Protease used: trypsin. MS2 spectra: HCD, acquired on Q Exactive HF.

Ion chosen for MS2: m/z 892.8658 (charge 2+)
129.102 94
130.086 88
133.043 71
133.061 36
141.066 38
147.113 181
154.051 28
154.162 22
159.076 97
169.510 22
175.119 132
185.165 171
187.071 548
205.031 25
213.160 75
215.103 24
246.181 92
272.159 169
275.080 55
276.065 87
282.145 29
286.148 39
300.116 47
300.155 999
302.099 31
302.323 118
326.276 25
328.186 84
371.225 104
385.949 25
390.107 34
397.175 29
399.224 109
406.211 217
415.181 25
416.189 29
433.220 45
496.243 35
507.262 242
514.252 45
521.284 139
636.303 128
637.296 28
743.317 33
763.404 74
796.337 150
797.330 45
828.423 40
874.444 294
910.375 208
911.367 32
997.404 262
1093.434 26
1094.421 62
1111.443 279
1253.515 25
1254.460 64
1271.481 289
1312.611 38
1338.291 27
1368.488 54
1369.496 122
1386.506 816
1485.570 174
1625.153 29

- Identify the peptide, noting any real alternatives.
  {"GELVDC(cam)NSNC(cam)ETC(cam)VK": "99%"}

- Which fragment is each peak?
  129.102 → y1-H2O+
130.086 → y1-NH3+
133.043 → Imm-C(cam)
147.113 → y1+
159.076 → a2+
185.165 → int(LV-CO)
187.071 → b2+
213.160 → int(LV)
215.103 → int(VD)
246.181 → y2+
272.159 → a3+
275.080 → int(C(cam)N)
276.065 → int(DC(cam))
282.145 → b3-H2O+
300.155 → b3+
328.186 → int(LVD)
390.107 → int(DC(cam)N)
399.224 → b4+
406.211 → y3+
496.243 → b5-H2O+
507.262 → y4+
514.252 → b5+
636.303 → y5+
796.337 → y6+
910.375 → y7+
997.404 → y8+
1093.434 → y9-H2O+
1094.421 → y9-NH3+
1111.443 → y9+
1254.460 → y10-NH3+
1271.481 → y10+
1368.488 → y11-H2O+
1386.506 → y11+
1485.570 → y12+

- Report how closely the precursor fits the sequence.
  Since the calculated m/z is 892.8660, the error works out to -0.3 ppm.

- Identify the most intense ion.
  The peak at m/z 300.155 is assigned to b3+, which represents the first 3 residues (GEL), charge 1+.

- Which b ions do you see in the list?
  b2, b3, b4 and b5.

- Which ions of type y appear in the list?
  y1, y2, y3, y4, y5, y6, y7, y8, y9, y10, y11 and y12.